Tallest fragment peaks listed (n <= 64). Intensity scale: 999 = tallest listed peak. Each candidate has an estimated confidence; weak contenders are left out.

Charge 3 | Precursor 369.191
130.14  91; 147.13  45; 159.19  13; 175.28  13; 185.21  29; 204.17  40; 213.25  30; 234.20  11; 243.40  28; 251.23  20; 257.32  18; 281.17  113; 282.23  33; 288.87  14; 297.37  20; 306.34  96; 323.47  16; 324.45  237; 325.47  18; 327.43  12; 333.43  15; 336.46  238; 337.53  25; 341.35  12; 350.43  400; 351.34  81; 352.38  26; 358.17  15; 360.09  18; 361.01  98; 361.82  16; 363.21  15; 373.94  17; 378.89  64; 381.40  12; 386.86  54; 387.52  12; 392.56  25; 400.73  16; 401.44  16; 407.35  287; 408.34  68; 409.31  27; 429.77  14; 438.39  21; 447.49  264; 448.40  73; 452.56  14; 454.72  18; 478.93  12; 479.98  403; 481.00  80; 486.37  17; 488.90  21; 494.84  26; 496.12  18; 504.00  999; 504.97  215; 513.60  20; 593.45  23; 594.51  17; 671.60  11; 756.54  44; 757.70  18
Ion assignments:
213.25 b2
297.37 y4(2+)
306.34 y2
336.46 y7(3+)
350.43 b5(2+) or b3
378.89 y5(2+)
407.35 y3
408.34 y3 isotope
438.39 y6-H2O(2+)
447.49 y6(2+)
504.00 y7(2+)
593.45 y4
756.54 y5
757.70 y5 isotope
Best candidate: VLHYWTMR [confident]
Elemental formula: C52H76N14O11S; Monoisotopic mass: 1104.5539 Da; Share of listed intensity explained: 54%; Source protein: Triple functional domain protein (Trio, Q0KL02); Order not shown by the fragments: M7-R8

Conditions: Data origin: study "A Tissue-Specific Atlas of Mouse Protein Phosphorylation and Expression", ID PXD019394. The sample was taken from Mus musculus. Conditions of this sample: run type: fraction series; material: brain; extract: whole proteome, in-gel tryptic digest; fraction: 2. Proteolysis was carried out with trypsin. Note that the data were acquired on LTQ Orbitrap with CID fragmentation. Expect fragment mass errors of up to 0.5 m/z.